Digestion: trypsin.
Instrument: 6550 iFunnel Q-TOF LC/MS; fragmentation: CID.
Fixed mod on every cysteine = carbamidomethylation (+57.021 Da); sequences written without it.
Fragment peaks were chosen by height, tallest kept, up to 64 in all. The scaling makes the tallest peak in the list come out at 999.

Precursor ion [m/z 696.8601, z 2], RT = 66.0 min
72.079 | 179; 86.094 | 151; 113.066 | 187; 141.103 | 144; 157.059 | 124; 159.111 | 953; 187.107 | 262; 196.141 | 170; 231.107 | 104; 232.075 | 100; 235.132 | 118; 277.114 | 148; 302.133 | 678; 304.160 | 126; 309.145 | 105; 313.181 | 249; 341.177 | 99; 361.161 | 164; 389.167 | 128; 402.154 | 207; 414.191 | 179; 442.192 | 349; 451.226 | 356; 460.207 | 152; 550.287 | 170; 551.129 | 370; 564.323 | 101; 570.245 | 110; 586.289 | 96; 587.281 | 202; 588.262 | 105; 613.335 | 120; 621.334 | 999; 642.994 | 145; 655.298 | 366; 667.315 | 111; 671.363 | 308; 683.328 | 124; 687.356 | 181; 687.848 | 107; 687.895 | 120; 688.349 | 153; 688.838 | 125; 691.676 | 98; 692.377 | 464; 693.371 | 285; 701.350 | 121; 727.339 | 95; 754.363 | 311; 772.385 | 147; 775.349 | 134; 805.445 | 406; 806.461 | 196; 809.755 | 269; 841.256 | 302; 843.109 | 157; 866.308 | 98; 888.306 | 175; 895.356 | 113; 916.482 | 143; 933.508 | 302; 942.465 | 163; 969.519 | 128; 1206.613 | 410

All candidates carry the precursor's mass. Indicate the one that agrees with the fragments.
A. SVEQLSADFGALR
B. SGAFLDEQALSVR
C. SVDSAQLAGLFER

The answer is C. For the b and y ions, the match counts are 2 for A, 0 for B and 15 for C.

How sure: confident
Peak labels: 304.160 = y2 | 451.226 = y3 | 564.323 = y4 | 621.334 = y5 | 692.377 = y6 | 805.445 = y7 | 933.508 = y8 | 1206.613 = y11 | 187.107 = b2 | 302.133 = b3 | 389.167 = b4 | 460.207 = b5 | 588.262 = b6 | 701.350 = b7 | 772.385 = b8 | 916.482 = y8-NH3 | 442.192 = b5-H2O | 570.245 = b6-H2O | 683.328 = b7-H2O | 754.363 = b8-H2O | 159.111 = a2 | 687.848 = parent-H2O(2+) | 688.349 = parent-NH3(2+) | 72.079 = imm V | 86.094 = imm L/I